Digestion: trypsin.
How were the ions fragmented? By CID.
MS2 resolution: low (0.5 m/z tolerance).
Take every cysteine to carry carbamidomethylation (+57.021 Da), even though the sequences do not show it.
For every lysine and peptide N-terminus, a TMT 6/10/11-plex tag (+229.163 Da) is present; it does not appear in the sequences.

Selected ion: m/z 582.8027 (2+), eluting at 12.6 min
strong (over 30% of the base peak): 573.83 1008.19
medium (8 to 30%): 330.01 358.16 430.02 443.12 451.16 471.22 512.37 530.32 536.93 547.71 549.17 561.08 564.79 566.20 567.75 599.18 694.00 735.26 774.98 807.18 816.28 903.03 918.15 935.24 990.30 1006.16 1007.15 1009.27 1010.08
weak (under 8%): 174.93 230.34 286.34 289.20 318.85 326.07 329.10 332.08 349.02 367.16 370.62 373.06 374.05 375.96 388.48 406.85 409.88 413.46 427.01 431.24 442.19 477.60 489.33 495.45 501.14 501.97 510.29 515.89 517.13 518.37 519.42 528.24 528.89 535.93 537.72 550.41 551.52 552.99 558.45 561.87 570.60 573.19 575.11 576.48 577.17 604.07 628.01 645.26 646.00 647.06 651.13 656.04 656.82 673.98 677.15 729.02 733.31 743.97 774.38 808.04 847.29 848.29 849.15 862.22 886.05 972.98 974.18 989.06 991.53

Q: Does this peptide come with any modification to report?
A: Negative.

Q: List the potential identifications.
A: QLQGCSSR
Confidence: secure, 99%
Other possibilities: none in contention

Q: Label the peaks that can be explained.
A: 174.93 [y1]; 349.02 [y3]; 566.20 [y5]; 694.00 [y6]; 807.18 [y7]; 358.16 [b1]; 471.22 [b2]; 599.18 [b3]; 816.28 [b5]; 990.30 [b7]; 330.01 [a1]; 443.12 [a2]; 573.83 [precursor-H2O²⁺]; 808.04 [y7 isotope]

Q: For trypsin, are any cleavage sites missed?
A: No site was missed.

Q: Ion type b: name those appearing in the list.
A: b1, b2, b3, b5 and b7.